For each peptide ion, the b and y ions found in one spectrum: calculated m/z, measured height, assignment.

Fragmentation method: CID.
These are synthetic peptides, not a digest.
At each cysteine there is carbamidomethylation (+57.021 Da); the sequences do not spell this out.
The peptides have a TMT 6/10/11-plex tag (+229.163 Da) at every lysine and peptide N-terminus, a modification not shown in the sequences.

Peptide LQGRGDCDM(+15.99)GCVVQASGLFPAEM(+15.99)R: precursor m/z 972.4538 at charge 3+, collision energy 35
428.746,18.5 b6(2+)
471.313,3.7 b2
566.274,48.1 b8(2+)
619.287,11.1 y5
668.303,7.4 b10(2+)
741.457,3.7 b5
748.318,7.4 b11(2+)
766.355,14.8 y6
797.852,14.8 b12(2+)
847.387,18.5 b13(2+)
856.484,7.4 b6
879.439,14.8 y7
911.416,33.3 b14(2+)
936.461,100.0 y8
946.934,25.9 b15(2+)
950.424,11.1 y17(2+)
990.450,7.4 b16(2+)
1018.961,3.7 b17(2+)
1023.493,14.8 y9
1030.439,7.4 y18(2+)
1075.503,22.2 b18(2+)
1094.530,14.8 y10
1131.541,7.4 b8
1149.037,29.6 b19(2+)
1222.589,11.1 y11
1287.054,3.7 y23(2+)
1297.604,22.2 b22(2+)
1321.657,7.4 y12
1371.121,7.4 b23(2+)
1784.813,11.1 y16

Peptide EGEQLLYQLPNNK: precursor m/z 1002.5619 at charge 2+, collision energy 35
359.213,4.0 b1
376.276,6.0 y1
416.234,2.0 b2
490.319,5.0 y2
545.277,13.0 b3
604.362,3.0 y3
673.335,22.0 b4
701.414,100.0 y4
786.419,31.0 b5
814.498,31.0 y5
899.504,48.0 b6
942.557,16.0 y6
1062.567,28.0 b7
1105.620,34.0 y7
1190.625,48.0 b8
1218.704,16.0 y8
1303.710,49.0 b9
1331.788,8.0 y9
1459.847,5.0 y10
1514.805,2.0 b11
1628.848,4.0 b12
1645.911,5.0 y12

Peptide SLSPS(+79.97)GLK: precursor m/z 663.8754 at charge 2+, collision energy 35
317.202,16.0 b1
376.276,100.0 y1
405.720,1.0 y5(2+)
430.286,32.0 b2
449.236,3.0 y6(2+)
489.360,20.0 y2
505.778,10.0 y7(2+)
517.318,95.0 b3
546.381,84.0 y3
713.380,29.0 y4
781.369,11.0 b5
810.432,25.0 y5
838.391,7.0 b6
897.464,8.0 y6
951.475,42.0 b7
1010.548,6.0 y7

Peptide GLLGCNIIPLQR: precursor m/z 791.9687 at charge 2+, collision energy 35
287.192,9.0 b1
303.178,1.0 y2
400.276,19.0 b2
416.262,1.0 y3
513.360,70.0 b3
570.381,6.0 b4
626.398,11.0 y5
730.412,5.0 b5
739.482,5.0 y6
844.455,17.0 b6
853.525,7.0 y7
957.539,39.0 b7
1013.556,6.0 y8
1070.578,100.0 y9
1183.662,17.0 y10
1280.760,3.0 b10
1296.746,4.0 y11
1408.818,7.0 b11